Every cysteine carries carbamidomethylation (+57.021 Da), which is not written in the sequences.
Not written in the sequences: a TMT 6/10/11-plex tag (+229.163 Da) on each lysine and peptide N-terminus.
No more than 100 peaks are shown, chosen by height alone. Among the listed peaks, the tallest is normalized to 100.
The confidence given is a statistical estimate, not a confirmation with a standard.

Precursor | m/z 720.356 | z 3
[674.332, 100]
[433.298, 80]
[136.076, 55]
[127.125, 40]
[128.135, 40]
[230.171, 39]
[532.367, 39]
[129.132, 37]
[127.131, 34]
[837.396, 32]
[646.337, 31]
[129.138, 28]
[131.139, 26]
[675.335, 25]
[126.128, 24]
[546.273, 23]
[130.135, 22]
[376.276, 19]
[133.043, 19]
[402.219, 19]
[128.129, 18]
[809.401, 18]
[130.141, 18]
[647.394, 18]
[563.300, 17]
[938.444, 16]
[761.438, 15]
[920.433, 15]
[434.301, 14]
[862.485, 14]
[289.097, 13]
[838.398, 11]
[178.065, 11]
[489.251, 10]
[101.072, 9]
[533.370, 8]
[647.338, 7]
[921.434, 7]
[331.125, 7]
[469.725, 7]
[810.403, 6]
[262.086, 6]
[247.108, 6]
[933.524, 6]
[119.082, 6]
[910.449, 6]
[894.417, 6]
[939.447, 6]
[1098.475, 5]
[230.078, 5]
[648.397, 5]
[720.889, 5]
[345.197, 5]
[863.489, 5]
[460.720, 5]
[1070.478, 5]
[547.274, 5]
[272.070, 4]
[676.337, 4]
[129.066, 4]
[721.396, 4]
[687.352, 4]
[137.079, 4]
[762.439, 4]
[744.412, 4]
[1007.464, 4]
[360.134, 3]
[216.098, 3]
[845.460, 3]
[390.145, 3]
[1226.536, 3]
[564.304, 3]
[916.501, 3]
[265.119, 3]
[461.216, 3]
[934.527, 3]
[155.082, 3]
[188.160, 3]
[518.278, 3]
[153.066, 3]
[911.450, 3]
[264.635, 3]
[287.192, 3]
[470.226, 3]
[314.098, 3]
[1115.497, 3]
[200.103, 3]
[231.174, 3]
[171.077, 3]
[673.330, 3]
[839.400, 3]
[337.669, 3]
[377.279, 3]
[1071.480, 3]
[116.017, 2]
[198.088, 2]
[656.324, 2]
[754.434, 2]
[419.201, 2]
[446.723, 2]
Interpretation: GDSGQYTCQATNDVGK
Match confidence: 99%
PTMs: only the fixed ones
Molecular formula: C83[13C]8H145N23[15N]2O33S
Calculated monoisotopic mass: 2158.0366 Da
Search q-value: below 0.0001
From protein: Titin (Ttn, A2ASS6)
Location: 7224-7239
Assigned peaks:
101.072	immonium Q
126.128	tag reporter
127.125	tag reporter
127.131	tag reporter
128.129	tag reporter
128.135	tag reporter
129.132	tag reporter
129.138	tag reporter
130.135	tag reporter
130.141	tag reporter
131.139	tag reporter
133.043	immonium C(cam)
136.076	immonium Y
137.079	immonium Y isotope
198.088	int TN-H2O
200.103	int QA
216.098	int TN
230.078	int ND
230.171	tag ion
231.174	tag ion isotope
247.108	int YT-H2O
262.086	int TC
265.119	int YT
287.192	b1+
289.097	int CQ
331.125	int TND
360.134	int CQA
376.276	y1+
377.279	y1+ isotope
390.145	int TCQ
402.219	b2+
433.298	y2+
434.301	y2+ isotope
489.251	b3+
518.278	a4+
532.367	y3+
533.370	y3+ isotope
546.273	b4+
547.274	b4+ isotope
646.337	a5+
647.338	a5+ isotope
647.394	y4+
648.397	y4+ isotope
656.324	b5-H2O+
674.332	b5+
675.335	b5+ isotope
676.337	b5+ 2nd isotope
744.412	y5-NH3+
761.438	y5+
762.439	y5+ isotope
809.401	a6+
810.403	a6+ isotope
837.396	b6+
838.398	b6+ isotope
839.400	b6+ 2nd isotope
845.460	y6-NH3+
862.485	y6+
863.489	y6+ isotope
910.449	a7+
911.450	a7+ isotope
916.501	y7-NH3+
920.433	b7-H2O+
921.434	b7-H2O+ isotope
933.524	y7+
934.527	y7+ isotope
938.444	b7+
939.447	b7+ isotope
1070.478	a8+
1071.480	a8+ isotope
1098.475	b8+
1226.536	b9+

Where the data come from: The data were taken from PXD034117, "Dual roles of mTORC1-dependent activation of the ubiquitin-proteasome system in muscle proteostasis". Sample origin: Mus musculus. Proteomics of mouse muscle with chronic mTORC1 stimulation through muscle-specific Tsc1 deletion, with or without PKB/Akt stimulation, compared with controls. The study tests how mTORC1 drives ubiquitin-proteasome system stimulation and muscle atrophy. Experimental condition: material: skeletal muscle. The enzyme used for digestion was trypsin. The spectra were recorded on Q Exactive HF.